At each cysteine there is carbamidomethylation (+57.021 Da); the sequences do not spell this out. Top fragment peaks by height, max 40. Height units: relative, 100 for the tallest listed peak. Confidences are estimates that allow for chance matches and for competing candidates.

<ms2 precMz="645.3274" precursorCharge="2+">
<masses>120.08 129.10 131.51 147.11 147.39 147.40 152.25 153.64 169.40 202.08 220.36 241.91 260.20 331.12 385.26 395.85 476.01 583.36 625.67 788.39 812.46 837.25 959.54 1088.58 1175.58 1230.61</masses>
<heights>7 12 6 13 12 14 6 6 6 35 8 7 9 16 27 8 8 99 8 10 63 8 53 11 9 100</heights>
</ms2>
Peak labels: y3 (385.26); y5 (583.36); y7 (812.46); y8 (959.54); y9 (1088.58); b2 (202.08); b3 (331.12); imm(F) (120.08)
Ranking: {"SNEFTQPTPIR": "very strong"}
Mods: none | Precursor error: -0.7 ppm | Bond coverage: 5 of 10 | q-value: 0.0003 | Source protein: phosphoinositide 5-phosphatase (LOC113497272, A0A7E5VW39) | Location: 524-534 | Neutral mass: 1288.640 Da | Order taken from the database: S1-N2, T5-Q6, P7-T8, P9-R11

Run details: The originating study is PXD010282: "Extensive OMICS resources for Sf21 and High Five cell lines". The study's record names Spodoptera frugiperda and Trichoplusia ni. The sample: strain: High Five; material: cells; extract: tryptic peptides, high pH reversed-phase prefractionated; method: MaxQuant Andromeda peak list, HCD FTMS. Protease: trypsin. The software merged each recognised isotope cluster into one peak at charge 1.